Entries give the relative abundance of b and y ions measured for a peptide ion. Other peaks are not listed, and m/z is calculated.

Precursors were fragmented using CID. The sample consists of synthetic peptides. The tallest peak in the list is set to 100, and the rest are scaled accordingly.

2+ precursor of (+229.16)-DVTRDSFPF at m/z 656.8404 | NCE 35
263.139	51	y2
345.197	29	b1
351.211	10	b4++
408.724	100	b5++
410.207	4	y3
435.211	4	y7++
444.266	11	b2
452.240	28	b6++
497.239	5	y4
525.775	57	b7++
545.313	13	b3
574.301	63	b8++
612.266	4	y5
701.414	4	b4
768.367	4	y6
816.441	8	b5
869.415	19	y7
903.473	7	b6
968.484	36	y8
1050.542	32	b7

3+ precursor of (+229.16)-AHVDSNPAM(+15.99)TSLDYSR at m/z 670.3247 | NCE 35
262.151	4	y2
269.171	3	b3++
301.207	5	b1
327.166	11	y5++
370.200	3	b5++
370.682	3	y6++
425.214	14	y3
427.222	38	b6++
438.266	9	b2
475.748	34	b7++
494.724	2	y8++
511.267	58	b8++
530.242	2	y9++
537.335	11	b3
540.241	20	y4
578.769	100	y10++
584.785	40	b9++
635.308	18	b10++
635.790	17	y11++
652.362	58	b4
653.325	33	y5
678.824	3	b11++
679.306	3	y12++
735.366	1	b12++
736.820	3	y13++
739.394	5	b5
740.357	26	y6
786.354	5	y14++
792.880	18	b13++
841.405	40	y7
853.437	52	b6
854.883	23	y15++
874.412	35	b14++
917.928	7	b15++
988.440	36	y8
1021.526	3	b8
1059.478	5	y9
1156.530	14	y10
1168.562	2	b9

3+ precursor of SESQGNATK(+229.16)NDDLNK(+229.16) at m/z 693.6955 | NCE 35
217.082	5	b2
304.114	4	b3
376.276	19	y1
432.173	5	b4
474.253	4	y6++
489.194	5	b5
490.319	54	y2
566.793	11	b9++
603.403	37	y3
623.815	9	b10++
652.882	54	y7++
674.274	12	b7
703.406	67	y8++
718.430	26	y4
738.842	65	b12++
775.322	4	b8
795.384	32	b13++
824.457	100	y11++
833.457	16	y5
852.405	9	b14++
888.486	11	y12++
932.002	16	y13++
947.500	32	y6

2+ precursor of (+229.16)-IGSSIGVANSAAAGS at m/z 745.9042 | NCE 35
305.146	6	y4
343.254	9	b1
376.183	3	y5
400.276	3	b2
463.215	6	y6
487.308	9	b3
574.340	9	b4
577.258	16	y7
648.295	47	y8
687.424	59	b5
804.385	22	y10
843.514	100	b7
914.551	41	b8
917.469	6	y11
1028.594	22	b9
1115.626	12	b10
1148.554	6	y14
1186.663	31	b11
1257.700	31	b12
1328.737	6	b13

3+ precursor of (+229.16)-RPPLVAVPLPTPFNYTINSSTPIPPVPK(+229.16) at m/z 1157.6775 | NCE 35
376.276	9	y1
383.755	11	y5++
386.271	4	b1
473.328	46	y2
488.823	2	y7++
530.347	1	b8++
572.397	4	y3
586.889	2	b9++
669.450	6	y4
683.401	1	y11++
685.940	2	b11++
693.461	1	b4
734.466	1	b12++
739.943	2	y12++
766.502	100	y5
792.529	4	b5
808.000	2	b13++
863.566	6	b6
865.022	4	b14++
871.998	5	y14++
879.586	4	y6
929.020	2	y15++
946.553	7	b15++
962.635	23	b7
976.639	44	y7
997.077	10	b16++
1002.554	7	y16++
1051.080	6	y17++
1053.619	14	b17++
1059.688	4	b8
1077.687	16	y8
1101.604	14	y18++
1110.641	22	b18++
1164.719	1	y9
1172.772	10	b9
1197.673	19	b20++
1206.672	1	y20++
1248.197	52	b21++
1251.751	12	y10
1255.199	14	y21++
1269.824	2	b10
1296.723	2	b22++
1340.252	5	y23++
1353.265	86	b23++
1365.794	7	y11
1370.872	7	b11
1389.786	4	y24++
1401.791	1	b24++
1446.328	5	y25++
1467.925	2	b12
1478.878	6	y12
1494.854	1	y26++
1499.852	38	b26++
1543.381	17	y27++
1548.378	10	b27++
1579.926	2	y13
1614.993	2	b13
1729.036	2	b14
1742.989	2	y14
1857.032	1	y15

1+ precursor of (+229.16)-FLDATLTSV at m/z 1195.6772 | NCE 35
377.239	16	b1
490.323	22	b2
605.350	100	b3
676.387	34	b4
706.362	41	y7
777.434	67	b5
819.446	3	y8
890.518	99	b6
991.566	94	b7
1078.598	78	b8

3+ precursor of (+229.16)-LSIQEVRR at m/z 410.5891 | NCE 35
166.114	2	y2++
175.119	69	y1
280.169	6	y4++
331.220	11	y2
343.254	16	b1
344.198	16	y5++
400.741	15	y6++
430.288	100	y3
444.257	26	y7++
528.324	76	b7++
543.370	77	b3
559.331	16	y4
671.429	24	b4
687.390	3	y5
800.474	58	y6
899.540	6	b6